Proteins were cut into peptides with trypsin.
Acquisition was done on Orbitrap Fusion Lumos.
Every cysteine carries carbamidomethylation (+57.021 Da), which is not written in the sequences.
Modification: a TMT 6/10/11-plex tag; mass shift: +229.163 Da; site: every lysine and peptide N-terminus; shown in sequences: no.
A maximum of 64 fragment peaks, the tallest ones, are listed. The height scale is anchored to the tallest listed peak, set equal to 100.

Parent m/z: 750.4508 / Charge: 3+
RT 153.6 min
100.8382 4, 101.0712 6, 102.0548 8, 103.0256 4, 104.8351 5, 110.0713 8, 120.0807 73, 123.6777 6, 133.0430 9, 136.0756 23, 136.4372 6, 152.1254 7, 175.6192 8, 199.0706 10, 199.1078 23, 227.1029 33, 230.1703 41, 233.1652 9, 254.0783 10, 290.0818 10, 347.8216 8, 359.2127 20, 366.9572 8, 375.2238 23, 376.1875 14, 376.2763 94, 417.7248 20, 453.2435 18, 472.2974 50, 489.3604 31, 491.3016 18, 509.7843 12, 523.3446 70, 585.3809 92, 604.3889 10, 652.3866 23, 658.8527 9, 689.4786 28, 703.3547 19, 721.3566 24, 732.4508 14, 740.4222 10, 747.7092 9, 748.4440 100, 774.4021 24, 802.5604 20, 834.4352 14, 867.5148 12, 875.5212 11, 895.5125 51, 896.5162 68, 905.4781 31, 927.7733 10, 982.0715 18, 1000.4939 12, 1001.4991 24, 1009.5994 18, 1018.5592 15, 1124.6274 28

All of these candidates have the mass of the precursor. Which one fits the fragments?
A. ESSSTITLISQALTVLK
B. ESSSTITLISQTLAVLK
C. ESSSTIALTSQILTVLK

Best fit: C
Tally of matched b and y ions: 7 for A, 5 for B and 9 for C.

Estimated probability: 99%
Identified fragments: 101.0712 immonium Q | 102.0548 immonium E | 230.1703 whole tag | 359.2127 b1 | 376.2763 y1 | 489.3604 y2 | 689.4786 y4 | 721.3566 b5 | 802.5604 y5 | 834.4352 b6 | 905.4781 b7 | 1018.5592 b8